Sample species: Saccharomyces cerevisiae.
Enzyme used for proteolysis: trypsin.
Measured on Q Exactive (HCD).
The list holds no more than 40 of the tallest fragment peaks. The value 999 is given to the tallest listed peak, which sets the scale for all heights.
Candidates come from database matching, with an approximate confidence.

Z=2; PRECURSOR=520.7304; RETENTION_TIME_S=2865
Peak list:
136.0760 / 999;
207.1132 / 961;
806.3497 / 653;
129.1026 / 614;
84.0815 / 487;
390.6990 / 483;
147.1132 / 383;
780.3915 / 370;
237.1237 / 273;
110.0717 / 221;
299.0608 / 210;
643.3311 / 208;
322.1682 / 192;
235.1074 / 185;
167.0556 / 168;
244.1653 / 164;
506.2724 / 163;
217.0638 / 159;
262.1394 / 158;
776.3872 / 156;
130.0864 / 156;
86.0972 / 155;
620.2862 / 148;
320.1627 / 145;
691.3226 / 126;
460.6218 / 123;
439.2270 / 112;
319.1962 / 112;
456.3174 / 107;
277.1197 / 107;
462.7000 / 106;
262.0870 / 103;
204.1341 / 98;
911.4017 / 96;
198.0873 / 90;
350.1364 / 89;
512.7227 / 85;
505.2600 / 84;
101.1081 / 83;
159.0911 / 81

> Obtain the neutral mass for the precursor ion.
(m/z − 1.00728) × 2 = 1039.446 Da.

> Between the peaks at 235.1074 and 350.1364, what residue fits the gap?
The gap amounts to 115.0290; the matching residue is asparagine (N) with deamidation at residue mass 115.0269.

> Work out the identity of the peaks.
y1	147.1132
y3	319.1962
y5	505.2600
y6	620.2862
y7	691.3226
y8	806.3497
b2	235.1074
b3	350.1364
y1-H2O	129.1026
y1-NH3	130.0864
a2	207.1132
K-NH3 immonium	84.0815
K immonium	101.1081
Y immonium	136.0760

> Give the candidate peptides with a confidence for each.
#1 AYN(deam)ADADTAK - 99%